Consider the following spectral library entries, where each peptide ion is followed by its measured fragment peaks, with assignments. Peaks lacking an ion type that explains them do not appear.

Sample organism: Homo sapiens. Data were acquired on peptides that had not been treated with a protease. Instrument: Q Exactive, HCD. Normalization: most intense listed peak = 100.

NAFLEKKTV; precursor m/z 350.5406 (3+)
118.0871, 11 y1
120.0816, 46 F immonium
158.0935, 12 a2
186.0884, 4 b2
219.1352, 6 y2
229.6536, 4 y4-NH3++
238.1673, 5 y4++
288.8463, 5 y7+++
293.6836, 19 y5-H2O++
302.6888, 8 y5++
347.2309, 10 y3
359.2312, 100 y6++
386.2427, 4 int. EKK
432.7661, 27 y7++
468.2849, 8 y8++
475.3269, 18 y4
487.2919, 6 int. EKKT
499.3272, 6 int. LEKK
586.3586, 7 y5-H2O
604.3714, 23 y5
717.4547, 8 y6
Posterior probability: 99%

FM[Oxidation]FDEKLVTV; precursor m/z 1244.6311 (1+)
231.1140, 3 b2-CH4SO
240.1355, 8 int. EK-H2O
258.1462, 6 int. EK
263.1041, 4 int. FD
295.1126, 37 b2
341.2564, 3 int. KLV
371.2308, 4 int. EKL
373.1738, 4 int. DEK
392.1478, 12 int. FDE
410.1403, 4 int. M[Oxidation]FD
442.1818, 11 b3
442.3044, 4 int. KLVT
470.2998, 6 int. EKLV
493.2112, 7 b4-CH4SO
520.2432, 11 int. FDEK
539.1810, 10 int. M[Oxidation]FDE
557.2097, 25 b4
559.3844, 20 y5
622.2541, 15 b5-CH4SO
658.2581, 9 a5
668.2412, 5 b5-H2O
686.2530, 35 b5
688.4285, 11 y6
750.3502, 17 b6-CH4SO
796.3370, 5 b6-H2O
803.4586, 3 y7
814.3486, 30 b6
863.4346, 70 b7-CH4SO
899.4386, 17 a7
909.4230, 27 b7-H2O
927.4327, 97 b7
950.5305, 5 y8
962.5035, 78 b8-CH4SO
998.5078, 15 a8
1008.4906, 6 b8-H2O
1026.5013, 100 b8
1063.5521, 19 b9-CH4SO
1109.5394, 10 b9-H2O
1127.5510, 22 b9
1180.6316, 39 parent-CH4SO
1226.6188, 9 parent-H2O
Posterior probability: 99%

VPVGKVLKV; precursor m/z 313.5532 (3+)
118.0871, 10 y1
169.1347, 100 a2
186.1249, 11 int. GK
197.1299, 29 b2
229.1564, 5 y2-NH3
229.6726, 3 y4++
241.1616, 2 b5++
242.1880, 12 int. LK
246.1830, 17 y2
254.1522, 3 int. PVG
280.5305, 69 y8+++
285.1938, 8 int. VGK
322.2304, 9 y6++
341.2575, 4 y3-H2O
359.2674, 15 y3
382.2483, 11 int. PVGK
384.2632, 8 int. VGKV
398.2790, 17 int. GKVL
411.2864, 5 b8++
411.7813, 4 y8-NH3++
420.2921, 66 y8++
453.3222, 2 a5
458.3377, 8 y4
463.3057, 6 b5-H2O
469.3530, 3 int. KVLK
481.3167, 9 b5
586.4344, 3 y5
594.4005, 11 int. PVGKVL
643.4545, 60 y6
742.5237, 28 y7
Posterior probability: 99%